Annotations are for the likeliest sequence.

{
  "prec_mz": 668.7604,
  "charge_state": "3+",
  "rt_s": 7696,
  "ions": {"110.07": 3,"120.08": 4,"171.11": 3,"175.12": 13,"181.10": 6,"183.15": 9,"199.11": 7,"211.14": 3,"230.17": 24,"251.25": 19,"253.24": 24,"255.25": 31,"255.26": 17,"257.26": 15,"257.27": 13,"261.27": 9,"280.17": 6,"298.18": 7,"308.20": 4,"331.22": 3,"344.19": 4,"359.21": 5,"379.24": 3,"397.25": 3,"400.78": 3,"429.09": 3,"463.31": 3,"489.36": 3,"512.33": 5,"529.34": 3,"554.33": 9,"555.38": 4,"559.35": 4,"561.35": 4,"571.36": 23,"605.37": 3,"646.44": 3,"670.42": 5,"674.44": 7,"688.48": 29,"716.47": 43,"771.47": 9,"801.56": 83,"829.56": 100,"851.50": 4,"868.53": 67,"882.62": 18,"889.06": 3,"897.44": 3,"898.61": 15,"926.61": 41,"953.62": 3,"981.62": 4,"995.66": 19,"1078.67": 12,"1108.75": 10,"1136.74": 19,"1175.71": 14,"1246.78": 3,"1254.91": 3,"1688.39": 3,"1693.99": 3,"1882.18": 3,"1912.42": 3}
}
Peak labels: 175.12: y1, 571.36: y5, 670.42: y6, 771.47: y7, 868.53: y8, 981.62: y9, 1078.67: y10, 1175.71: y11, 359.21: b1, 716.47: b2, 829.56: b3, 926.61: b4, 512.33: b5++, 1136.74: b6, 344.19: y3-NH3, 554.33: y5-NH3, 851.50: y8-NH3, 331.22: a1, 688.48: a2, 801.56: a3, 898.61: a4, 1108.75: a6, 171.11: int. PT-CO, 181.10: int. PT-H2O, 183.15: int. LP-CO, 199.11: int. PT, 211.14: int. LP, 280.17: int. PTV-H2O, 298.18: int. PTV, 308.20: int. LPP, 397.25: int. VPLS, 605.37: int. PPIPTV, 230.17: intact tag
Sequence: [TMT6plex]-EK[TMT6plex]LPPIPTVPLSVR (confidence 99%)
Modifications: a TMT 6/10/11-plex tag on the N-terminus and a TMT 6/10/11-plex tag on K2 | Elemental formula: C88[13C]8H164N20[15N]2O23 | Monoisotopic mass: 2003.2549 Da | Explained intensity: 71% | Bonds covered: 10 of 13 | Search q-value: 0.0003 | Neutral mass: 2003.259 Da

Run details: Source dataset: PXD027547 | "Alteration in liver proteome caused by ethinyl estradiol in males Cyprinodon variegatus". Sampled organism(s): Cyprinodon variegatus. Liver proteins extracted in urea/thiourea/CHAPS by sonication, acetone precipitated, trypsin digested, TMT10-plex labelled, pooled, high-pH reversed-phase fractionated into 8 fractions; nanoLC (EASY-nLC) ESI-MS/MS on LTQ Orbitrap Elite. Conditions of this sample: run type: fraction series; material: liver; sex: male; TMT mix: 5 ethinyl estradiol 100 ng/L pools and 5 solvent control (DMSO) pools; time: 7 days exposure. Protease: trypsin. The instrument was LTQ Orbitrap Elite.